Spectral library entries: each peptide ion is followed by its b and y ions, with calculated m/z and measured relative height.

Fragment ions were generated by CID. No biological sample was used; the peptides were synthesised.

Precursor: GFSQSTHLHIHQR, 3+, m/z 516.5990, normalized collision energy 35
205.0972 | 400 <b2>; 277.1639 | 100 <y4++>; 292.1292 | 200 <b3>; 303.1775 | 100 <y2>
345.6934 | 200 <y5++>; 402.2354 | 400 <y6++>; 420.1878 | 200 <b4>; 440.2365 | 500 <y3>
470.7648 | 500 <y7++>; 498.2383 | 1300 <b9++>; 507.2198 | 500 <b5>; 553.3205 | 300 <y4>
554.7803 | 200 <b10++>; 564.8047 | 2700 <y9++>; 623.3098 | 300 <b11++>; 628.8340 | 2400 <y10++>
672.3500 | 10000 <y11++>; 690.3794 | 200 <y5>

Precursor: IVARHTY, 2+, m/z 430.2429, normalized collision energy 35
182.0812 | 1700 <y1>; 213.1598 | 3301 <b2>; 220.6526 | 100 <b4++>; 283.1288 | 3101 <y2>
284.1969 | 2600 <b3>; 289.1821 | 600 <b5++>; 324.1666 | 1600 <y5++>; 339.7059 | 8501 <b6++>
373.7008 | 7402 <y6++>; 420.1878 | 200 <y3>; 440.2980 | 500 <b4>; 576.2889 | 700 <y4>
577.3569 | 7500 <b5>; 647.3260 | 10000 <y5>; 678.4045 | 1300 <b6>; 746.3944 | 1000 <y6>

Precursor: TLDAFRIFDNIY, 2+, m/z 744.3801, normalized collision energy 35
295.1652 | 300 <y2>; 330.1660 | 200 <b3>; 409.2082 | 100 <y3>; 524.2351 | 600 <y4>
540.2797 | 200 <b9++>; 548.2715 | 100 <b5>; 579.8007 | 200 <y9++>; 597.3011 | 3301 <b10++>
637.3142 | 200 <y10++>; 653.8431 | 10000 <b11++>; 671.3035 | 700 <y5>; 693.8563 | 200 <y11++>
704.3726 | 700 <b6>; 784.3876 | 300 <y6>; 817.4567 | 1100 <b7>; 940.4887 | 400 <y7>
964.5251 | 2000 <b8>; 1079.5520 | 900 <b9>; 1087.5571 | 200 <y8>; 1158.5942 | 200 <y9>
1193.5950 | 1700 <b10>; 1273.6212 | 400 <y10>; 1306.6790 | 500 <b11>

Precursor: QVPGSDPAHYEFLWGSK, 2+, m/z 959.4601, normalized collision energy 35
477.2456 | 200 <y4>; 584.2675 | 100 <b6>; 590.3297 | 100 <y5>; 591.2647 | 200 <b11++>
667.8300 | 1200 <y11++>; 725.3435 | 100 <y12++>; 737.3981 | 300 <y6>; 845.8966 | 10000 <y15++>
866.4407 | 300 <y7>; 886.4073 | 100 <b16++>; 1029.5040 | 400 <y8>; 1166.5629 | 300 <y9>
1334.6528 | 2000 <y11>; 1449.6797 | 100 <y12>; 1690.7860 | 500 <y15>

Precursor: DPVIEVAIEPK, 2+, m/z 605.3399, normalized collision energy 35
213.0870 | 2700 <b2>; 244.1656 | 2400 <y2>; 312.1554 | 4199 <b3>; 373.2082 | 1899 <y3>
393.2238 | 100 <y7++>; 425.2395 | 1899 <b4>; 449.7658 | 200 <y8++>; 486.2922 | 2200 <y4>
499.3000 | 200 <y9++>; 547.8264 | 600 <y10++>; 554.2820 | 2600 <b5>; 557.3293 | 4800 <y5>
653.3505 | 2200 <b6>; 656.3978 | 4399 <y6>; 724.3876 | 3201 <b7>; 785.4404 | 10000 <y7>
837.4716 | 2700 <b8>; 898.5244 | 6899 <y8>; 966.5142 | 2400 <b9>; 997.5928 | 3601 <y9>
1063.5670 | 300 <b10>

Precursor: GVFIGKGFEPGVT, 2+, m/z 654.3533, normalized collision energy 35
304.1656 | 500 <b3>; 373.2082 | 4500 <y4>; 417.2496 | 500 <b4>; 446.2322 | 100 <y9++>
474.2711 | 200 <b5>; 502.2508 | 900 <y5>; 516.7793 | 400 <b10++>; 545.2900 | 600 <b11++>
576.3084 | 700 <y11++>; 594.8242 | 10000 <b12++>; 602.3661 | 500 <b6>; 625.8426 | 300 <y12++>
706.3406 | 300 <y7>; 806.4559 | 1500 <b8>; 834.4356 | 200 <y8>; 891.4570 | 1400 <y9>
935.4985 | 7300 <b9>; 1004.5411 | 400 <y10>; 1089.5728 | 400 <b11>; 1188.6411 | 200 <b12>

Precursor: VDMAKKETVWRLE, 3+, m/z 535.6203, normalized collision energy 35
215.1026 | 1100 <b2>; 261.1445 | 200 <y2>; 302.1661 | 100 <y4++>; 346.1431 | 400 <b3>
351.7003 | 300 <y5++>; 401.7100 | 200 <b7++>; 402.2242 | 500 <y6++>; 417.1802 | 1000 <b4>
452.2339 | 400 <b8++>; 501.7681 | 600 <b9++>; 594.8077 | 2200 <b10++>; 603.3250 | 6802 <y4>
630.3589 | 2900 <y10++>; 672.8583 | 400 <b11++>; 673.3702 | 600 <b6>; 695.8792 | 7300 <y11++>
702.3933 | 1700 <y5>; 729.4003 | 1400 <b12++>; 753.3927 | 10000 <y12++>; 802.4128 | 300 <b7>
803.4410 | 1200 <y6>; 903.4604 | 400 <b8>; 932.4836 | 700 <y7>; 1060.5786 | 300 <y8>

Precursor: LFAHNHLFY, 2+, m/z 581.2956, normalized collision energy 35
182.0812 | 200 <y1>; 261.1598 | 600 <b2>; 329.1496 | 2100 <y2>; 332.1969 | 100 <b3>
347.1714 | 200 <y5++>; 360.6824 | 600 <b6++>; 417.2245 | 3799 <b7++>; 442.2336 | 200 <y3>
451.2194 | 900 <y7++>; 469.2558 | 300 <b4>; 490.7587 | 10000 <b8++>; 524.7536 | 400 <y8++>
693.3355 | 400 <y5>; 720.3576 | 1500 <b6>; 830.3944 | 500 <y6>; 833.4417 | 3799 <b7>
901.4315 | 1000 <y7>; 980.5101 | 400 <b8>

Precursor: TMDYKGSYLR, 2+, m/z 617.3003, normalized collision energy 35
233.0954 | 900 <b2>; 288.2030 | 300 <y2>; 348.1224 | 3201 <b3>; 348.6547 | 300 <b6++>
362.2110 | 500 <y6++>; 443.7427 | 3101 <y7++>; 451.2664 | 400 <y3>; 501.2562 | 4500 <y8++>
511.1857 | 600 <b4>; 538.2984 | 900 <y4>; 566.7764 | 1400 <y9++>; 595.3198 | 10000 <y5>
639.2807 | 200 <b5>; 696.3021 | 300 <b6>; 723.4148 | 3101 <y6>; 783.3342 | 100 <b7>
886.4781 | 2500 <y7>; 946.3975 | 100 <b8>; 1001.5051 | 2800 <y8>; 1059.4816 | 400 <b9>

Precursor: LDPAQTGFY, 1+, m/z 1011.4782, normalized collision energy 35
525.2667 | 1300 <b5>; 615.2773 | 700 <y5>; 626.3144 | 1300 <b6>; 683.3359 | 1801 <b7>
783.3672 | 9302 <y7>; 830.4043 | 10000 <b8>; 898.3941 | 100 <y8>

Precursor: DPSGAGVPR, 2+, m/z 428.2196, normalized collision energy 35
175.1190 | 1000 <y1>; 213.0870 | 3101 <b2>; 250.1530 | 500 <y5++>; 272.1717 | 10000 <y2>
278.6637 | 200 <y6++>; 300.1190 | 3601 <b3>; 322.1797 | 2600 <y7++>; 357.1405 | 1700 <b4>
371.2401 | 5400 <y3>; 485.1991 | 1400 <b6>; 499.2987 | 4099 <y5>; 556.3202 | 7500 <y6>
584.2675 | 5000 <b7>; 643.3522 | 5098 <y7>; 681.3203 | 200 <b8>

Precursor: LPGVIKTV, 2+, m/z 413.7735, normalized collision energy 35
211.1441 | 600 <b2>; 219.1339 | 300 <y2>; 347.2289 | 300 <y3>; 355.2340 | 300 <b7++>
357.2314 | 10000 <y7++>; 367.2340 | 700 <b4>; 460.3130 | 900 <y4>; 480.3181 | 200 <b5>
559.3813 | 100 <y5>; 608.4130 | 600 <b6>; 616.4028 | 2100 <y6>; 709.4607 | 200 <b7>
713.4556 | 800 <y7>

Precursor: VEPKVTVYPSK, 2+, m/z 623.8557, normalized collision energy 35
229.1183 | 200 <b2>; 331.1976 | 400 <y3>; 461.2738 | 100 <y8++>; 494.2609 | 400 <y4>
509.8002 | 10000 <y9++>; 553.3344 | 200 <b5>; 593.3293 | 200 <y5>; 694.3770 | 600 <y6>
753.4505 | 100 <b7>; 793.4454 | 1100 <y7>; 916.5139 | 300 <b8>; 1018.5931 | 1500 <y9>